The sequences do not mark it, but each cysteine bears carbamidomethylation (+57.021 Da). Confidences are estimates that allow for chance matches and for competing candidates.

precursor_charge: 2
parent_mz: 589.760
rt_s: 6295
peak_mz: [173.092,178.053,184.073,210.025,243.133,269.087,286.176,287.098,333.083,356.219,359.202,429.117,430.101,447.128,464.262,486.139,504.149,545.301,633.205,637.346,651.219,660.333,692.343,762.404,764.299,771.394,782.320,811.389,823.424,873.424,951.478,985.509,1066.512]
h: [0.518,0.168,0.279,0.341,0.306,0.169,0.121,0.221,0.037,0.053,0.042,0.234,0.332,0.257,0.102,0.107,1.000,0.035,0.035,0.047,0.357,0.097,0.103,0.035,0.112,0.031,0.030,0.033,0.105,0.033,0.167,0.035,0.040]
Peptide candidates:
1. TALELFGCDH[+15.9949] (70%)
2. something else (30%)
Assigned peaks:
173.092: b2
243.133: int. LE
269.087: y2-H2O
286.176: b3
287.098: y2
333.083: int. GCD
356.219: int. LEL
429.117: y3-H2O
447.128: y3
486.139: y4-H2O
504.149: y4
633.205: y5-H2O
651.219: y5
764.299: y6

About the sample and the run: The sample under study is from Salmo salar. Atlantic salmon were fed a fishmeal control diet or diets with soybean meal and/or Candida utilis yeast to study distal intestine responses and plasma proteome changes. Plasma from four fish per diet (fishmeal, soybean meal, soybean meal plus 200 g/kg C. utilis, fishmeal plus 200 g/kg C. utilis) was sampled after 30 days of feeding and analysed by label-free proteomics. Conditions of this sample: material: blood plasma. Digestion was done with trypsin. The measurements were made on Q Exactive.